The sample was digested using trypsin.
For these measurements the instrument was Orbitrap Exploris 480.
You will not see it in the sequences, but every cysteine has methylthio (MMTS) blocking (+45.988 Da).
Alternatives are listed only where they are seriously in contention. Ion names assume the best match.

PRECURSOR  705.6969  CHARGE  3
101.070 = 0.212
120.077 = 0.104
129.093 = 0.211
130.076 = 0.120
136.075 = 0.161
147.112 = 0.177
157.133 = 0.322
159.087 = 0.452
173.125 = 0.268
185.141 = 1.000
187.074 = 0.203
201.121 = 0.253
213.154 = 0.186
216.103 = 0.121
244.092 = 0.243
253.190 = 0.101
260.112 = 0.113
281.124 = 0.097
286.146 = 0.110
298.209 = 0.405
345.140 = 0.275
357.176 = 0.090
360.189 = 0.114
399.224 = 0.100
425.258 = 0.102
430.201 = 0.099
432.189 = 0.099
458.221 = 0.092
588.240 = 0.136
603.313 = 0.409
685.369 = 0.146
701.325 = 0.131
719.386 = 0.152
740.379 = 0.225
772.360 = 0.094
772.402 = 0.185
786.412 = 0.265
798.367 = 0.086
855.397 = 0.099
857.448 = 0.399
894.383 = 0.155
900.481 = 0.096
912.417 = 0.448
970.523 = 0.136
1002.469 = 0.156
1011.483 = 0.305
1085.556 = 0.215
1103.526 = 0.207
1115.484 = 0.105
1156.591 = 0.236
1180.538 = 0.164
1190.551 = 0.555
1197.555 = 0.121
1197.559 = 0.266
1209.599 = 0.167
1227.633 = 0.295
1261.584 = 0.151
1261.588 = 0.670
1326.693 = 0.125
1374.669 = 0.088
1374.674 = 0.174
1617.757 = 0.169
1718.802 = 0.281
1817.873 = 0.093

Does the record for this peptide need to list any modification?
No, none to report.

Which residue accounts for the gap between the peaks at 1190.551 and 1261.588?
The distance between the peaks is 71.037, which fits the residue mass of alanine (A), 71.037.

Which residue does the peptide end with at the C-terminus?
K = lysine.

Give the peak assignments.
[(147.112, "y1"), (603.313, "y5"), (740.379, "y6"), (855.397, "y7"), (1002.469, "y8"), (1103.526, "y9"), (1190.551, "y10"), (1261.588, "y11"), (1374.674, "y12"), (1617.757, "y15"), (1718.802, "y16"), (1817.873, "y17"), (298.209, "b3"), (360.189, "y3-17"), (772.360, "y14-17(2+)"), (157.133, "a2"), (244.092, "internal GGE"), (345.140, "internal TGGE"), (357.176, "internal GGEI")]

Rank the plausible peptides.
LALVTGGEIASTFDHPEMVK [99%]
Likely interfering peptide: ADQDTMQVAADIATSSHVQK (3+, m/z 706.00): y7 786.412, y8 857.448, y10 1085.556, y11 1156.591, y12 1227.633, y13 1326.693